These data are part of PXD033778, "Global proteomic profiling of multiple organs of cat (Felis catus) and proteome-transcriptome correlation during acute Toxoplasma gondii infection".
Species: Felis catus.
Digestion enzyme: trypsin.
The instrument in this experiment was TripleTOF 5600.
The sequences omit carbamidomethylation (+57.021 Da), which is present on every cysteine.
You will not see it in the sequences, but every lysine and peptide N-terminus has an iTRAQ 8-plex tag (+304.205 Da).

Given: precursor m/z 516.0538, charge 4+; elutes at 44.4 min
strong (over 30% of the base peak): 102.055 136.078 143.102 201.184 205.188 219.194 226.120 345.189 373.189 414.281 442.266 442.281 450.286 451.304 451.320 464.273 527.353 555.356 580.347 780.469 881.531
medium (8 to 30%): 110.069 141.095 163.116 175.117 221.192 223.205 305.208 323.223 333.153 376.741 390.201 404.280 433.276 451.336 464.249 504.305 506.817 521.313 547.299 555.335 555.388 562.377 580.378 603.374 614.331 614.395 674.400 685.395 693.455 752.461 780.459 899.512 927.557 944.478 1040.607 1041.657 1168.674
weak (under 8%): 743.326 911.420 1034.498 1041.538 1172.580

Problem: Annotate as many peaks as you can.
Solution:
451.320 y1
693.455 y3
442.266 b1
555.356 b2
780.469 b4
464.273 b5²⁺
1040.607 b6
1168.674 b7
414.281 a1
527.353 a2
373.189 int PQF
614.331 int PQFLQ
102.055 imm. E
110.069 imm. H

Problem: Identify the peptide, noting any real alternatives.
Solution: HIPQFLQEALEK
Confidence: 99%

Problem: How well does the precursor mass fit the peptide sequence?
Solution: The calculated value is m/z 516.0543, and the resulting error is -0.9 ppm.

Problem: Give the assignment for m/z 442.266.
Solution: The peak at m/z 442.266 is b1: the first residue (H), charge 1+.

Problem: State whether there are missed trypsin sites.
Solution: It has none.

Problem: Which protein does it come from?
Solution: General transcription factor IIIC subunit 4 (GTF3C4, A0ABI7ZU05), residues 552 to 563.